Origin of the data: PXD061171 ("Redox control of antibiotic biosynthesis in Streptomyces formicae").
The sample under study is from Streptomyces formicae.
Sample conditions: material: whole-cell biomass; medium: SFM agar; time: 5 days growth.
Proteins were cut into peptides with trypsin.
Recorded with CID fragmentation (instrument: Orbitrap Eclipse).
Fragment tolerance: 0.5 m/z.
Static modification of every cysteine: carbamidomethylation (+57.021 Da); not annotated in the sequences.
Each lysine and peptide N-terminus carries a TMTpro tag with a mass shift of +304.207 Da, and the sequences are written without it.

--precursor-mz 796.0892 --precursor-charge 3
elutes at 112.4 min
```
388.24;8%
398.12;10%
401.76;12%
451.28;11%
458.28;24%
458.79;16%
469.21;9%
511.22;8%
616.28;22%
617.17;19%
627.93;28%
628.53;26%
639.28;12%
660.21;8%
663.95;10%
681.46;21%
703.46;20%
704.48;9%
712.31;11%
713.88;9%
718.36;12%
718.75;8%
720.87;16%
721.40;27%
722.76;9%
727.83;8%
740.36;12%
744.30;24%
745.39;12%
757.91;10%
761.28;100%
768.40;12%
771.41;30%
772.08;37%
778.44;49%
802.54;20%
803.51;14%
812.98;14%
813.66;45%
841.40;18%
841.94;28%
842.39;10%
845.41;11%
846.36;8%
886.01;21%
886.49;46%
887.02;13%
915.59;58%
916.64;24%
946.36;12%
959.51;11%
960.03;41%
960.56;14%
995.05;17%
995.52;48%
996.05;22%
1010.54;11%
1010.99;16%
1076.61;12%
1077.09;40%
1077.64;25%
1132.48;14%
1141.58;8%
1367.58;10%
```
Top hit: ADLVVLPELWTTGAFAYES - 90%
Formula: C106[13C]7H169N21[15N]2O33; Calculated mass: 2385.2429 Da; Explained intensity: 41%; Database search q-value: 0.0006; Source protein: N-formylglutamate deformylase (KY5_4140, A0A291QC61); Residues: 36-54
Ions assigned:
- y3 +YES, 398.12
- y4 +A, 469.21
- y5 +F, 616.28
- y7 +GA, 744.30
- y8 +T, 845.41
- y9 +T, 946.36
- y10 +W, 1132.48
- b4, 703.46
- b5 +V, 802.54
- b6 +L, 915.59
- b9++ +PEL, 627.93
- b10++ +W, 721.40
- b11++ +T, 771.41
- b14++ +TGA, 886.49
- b15++ +F, 960.03
- b16++ +A, 995.52
- b17++ +Y, 1077.09
- y13-H2O++, 727.83
- b12-H2O++, 812.98
- b4 isotope, 704.48
- y7 isotope, 745.39
- b6 isotope, 916.64